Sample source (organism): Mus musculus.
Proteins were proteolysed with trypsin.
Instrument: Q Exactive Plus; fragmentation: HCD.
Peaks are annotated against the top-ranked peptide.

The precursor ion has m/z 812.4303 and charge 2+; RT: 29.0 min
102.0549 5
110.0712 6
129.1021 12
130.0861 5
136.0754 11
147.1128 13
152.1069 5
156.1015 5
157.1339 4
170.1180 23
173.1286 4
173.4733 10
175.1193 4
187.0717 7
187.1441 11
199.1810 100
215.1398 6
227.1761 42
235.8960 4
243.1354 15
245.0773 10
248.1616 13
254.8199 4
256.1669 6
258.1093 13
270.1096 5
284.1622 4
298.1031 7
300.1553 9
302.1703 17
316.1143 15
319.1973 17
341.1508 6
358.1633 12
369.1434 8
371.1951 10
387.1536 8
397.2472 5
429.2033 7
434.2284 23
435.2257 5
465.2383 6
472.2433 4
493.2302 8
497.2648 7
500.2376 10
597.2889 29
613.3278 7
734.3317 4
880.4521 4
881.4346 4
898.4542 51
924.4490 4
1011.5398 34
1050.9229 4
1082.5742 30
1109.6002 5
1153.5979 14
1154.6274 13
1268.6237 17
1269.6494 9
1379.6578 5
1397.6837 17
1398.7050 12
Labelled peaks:
- y1, 147.11
- y2, 248.16
- y3, 319.20
- y4, 434.23
- y5, 597.29
- y7, 898.45
- y8, 1011.54
- y9, 1082.57
- y12, 1397.68
- b2, 227.18
- b6, 613.33
- y1-H2O, 129.10
- y1-NH3, 130.09
- y3-NH3, 302.17
- y7-H2O, 880.45
- y7-NH3, 881.43
- y8-H2O^2, 497.26
- y12-H2O, 1379.66
- a2, 199.18
- DA internal, 187.07
- LE-CO internal, 215.14
- LE internal, 243.14
- ED internal, 245.08
- AAL internal, 256.17
- DAA internal, 258.11
- EDA-H2O internal, 298.10
- EDA internal, 316.11
- LED internal, 358.16
- DAAL internal, 371.20
- EDAA internal, 387.15
- SK[hydroxyisobutyryl]Y internal, 465.24
- K[hydroxyisobutyryl]YD internal, 493.23
- imm. E, 102.05
- imm. Y, 136.08
Interpretation: LLEDAALSK[hydroxyisobutyryl]YDATK
Certainty: 90%
Lower-ranked matches: nothing close
Modifications: hydroxyisobutyrylation on K9 | Chemical formula: C72H118N16O26 | Calculated mass: 1622.8403 Da | Error: +3.5 ppm | Explained intensity: 72% | Bond coverage: 9 of 13 | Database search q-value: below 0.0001 | Protein: SWI/SNF-related matrix-associated actin-dependent regulator of chromatin subfamily D member 1 (Smarcd1, Q61466) | Observed mass: 1622.846 Da | Order taken from the database: E3-A5, S8-K9